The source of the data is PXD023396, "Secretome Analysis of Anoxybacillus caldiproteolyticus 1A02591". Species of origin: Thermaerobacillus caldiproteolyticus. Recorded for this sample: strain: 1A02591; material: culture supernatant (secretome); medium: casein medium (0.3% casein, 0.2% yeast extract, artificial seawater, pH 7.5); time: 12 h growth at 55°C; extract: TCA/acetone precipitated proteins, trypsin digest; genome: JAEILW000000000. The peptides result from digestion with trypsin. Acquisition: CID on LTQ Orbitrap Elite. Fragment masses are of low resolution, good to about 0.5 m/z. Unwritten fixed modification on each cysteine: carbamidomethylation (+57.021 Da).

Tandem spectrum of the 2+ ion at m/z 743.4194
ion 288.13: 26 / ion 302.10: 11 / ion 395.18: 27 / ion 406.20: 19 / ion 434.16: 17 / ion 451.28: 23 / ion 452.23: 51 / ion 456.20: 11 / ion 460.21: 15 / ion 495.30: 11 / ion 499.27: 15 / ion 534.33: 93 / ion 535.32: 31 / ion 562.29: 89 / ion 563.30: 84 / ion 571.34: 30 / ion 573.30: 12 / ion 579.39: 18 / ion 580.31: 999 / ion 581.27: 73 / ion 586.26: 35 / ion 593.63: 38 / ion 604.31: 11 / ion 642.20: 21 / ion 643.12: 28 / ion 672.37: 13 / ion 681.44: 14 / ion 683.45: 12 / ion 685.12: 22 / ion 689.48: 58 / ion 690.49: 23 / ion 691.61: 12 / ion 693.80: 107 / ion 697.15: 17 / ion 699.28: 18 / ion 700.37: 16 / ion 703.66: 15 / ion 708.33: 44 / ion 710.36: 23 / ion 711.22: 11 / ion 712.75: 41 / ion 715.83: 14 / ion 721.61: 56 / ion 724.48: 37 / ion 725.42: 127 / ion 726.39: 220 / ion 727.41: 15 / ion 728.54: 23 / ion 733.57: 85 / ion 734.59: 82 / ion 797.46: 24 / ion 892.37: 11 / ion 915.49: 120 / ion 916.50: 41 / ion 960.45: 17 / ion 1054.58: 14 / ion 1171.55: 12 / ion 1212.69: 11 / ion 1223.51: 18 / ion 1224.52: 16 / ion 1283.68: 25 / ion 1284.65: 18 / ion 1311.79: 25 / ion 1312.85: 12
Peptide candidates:
* SITLRPEGTASVVR - probable
PTMs: none | Molecular formula: C63H112N20O21 | Bonds covered: 3 of 13 | From protein: Histidine--tRNA ligase (hisS, A0A7V9Z440) | Organism: Thermaerobacillus caldiproteolyticus | Precursor neutral mass: 1484.824 Da
Peaks accounted for: 571.34 (b5), 689.48 (y7), 690.49 (y7 isotope), 797.46 (b7), 915.49 (y9), 916.50 (y9 isotope), 1283.68 (a13), 1311.79 (b13), 1312.85 (b13 isotope)